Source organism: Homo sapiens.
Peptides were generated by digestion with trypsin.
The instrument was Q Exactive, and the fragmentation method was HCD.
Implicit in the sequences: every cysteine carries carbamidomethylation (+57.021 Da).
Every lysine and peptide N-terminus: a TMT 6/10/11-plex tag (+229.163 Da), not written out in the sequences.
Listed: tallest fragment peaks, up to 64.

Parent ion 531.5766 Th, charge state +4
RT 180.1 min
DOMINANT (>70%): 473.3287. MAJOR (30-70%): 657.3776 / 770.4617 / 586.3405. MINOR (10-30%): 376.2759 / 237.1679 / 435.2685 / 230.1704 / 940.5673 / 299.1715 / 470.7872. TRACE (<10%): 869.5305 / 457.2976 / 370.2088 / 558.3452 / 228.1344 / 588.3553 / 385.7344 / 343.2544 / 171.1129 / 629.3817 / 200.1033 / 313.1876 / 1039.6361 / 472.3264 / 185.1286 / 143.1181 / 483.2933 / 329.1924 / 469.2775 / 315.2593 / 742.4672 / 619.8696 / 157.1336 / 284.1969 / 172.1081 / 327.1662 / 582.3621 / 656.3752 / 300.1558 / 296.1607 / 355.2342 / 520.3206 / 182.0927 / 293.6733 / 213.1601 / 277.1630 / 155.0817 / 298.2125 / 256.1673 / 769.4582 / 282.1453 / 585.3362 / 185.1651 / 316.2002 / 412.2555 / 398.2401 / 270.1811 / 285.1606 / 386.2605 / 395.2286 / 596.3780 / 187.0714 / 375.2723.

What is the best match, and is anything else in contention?
1. INEAIVAVQAIIADPK	almost certain, 99%

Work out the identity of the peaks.
internal-VA-CO	143.1181
internal-AI-CO	157.1336
internal-VA	171.1129
internal-QA-CO	172.1081
internal-AI	185.1286
internal-IV-CO	185.1651
internal-AD	187.0714
internal-QA	200.1033
internal-IV	213.1601
internal-VQ	228.1344
whole tag	230.1704
y2²⁺	237.1679
internal-VAV	270.1811
internal-AIV	284.1969
internal-AII	298.2125
internal-AVQ	299.1715
internal-IAD	300.1558
internal-QAI	313.1876
a1	315.2593
b1	343.2544
internal-AIVA	355.2342
internal-AVQA	370.2088
y1	376.2759
internal-VAVQ	398.2401
internal-VQAI	412.2555
b2	457.2976
y2	473.3287
a3	558.3452
b3	586.3405
y3	588.3553
a4	629.3817
b4	657.3776
a5	742.4672
b5	770.4617
b6	869.5305
b7	940.5673
b8	1039.6361

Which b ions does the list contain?
b1, b2, b3, b4, b5, b6, b7 and b8.

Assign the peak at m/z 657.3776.
The signal at m/z 657.3776 corresponds to b4, namely the first 4 residues (INEA), charge 1+.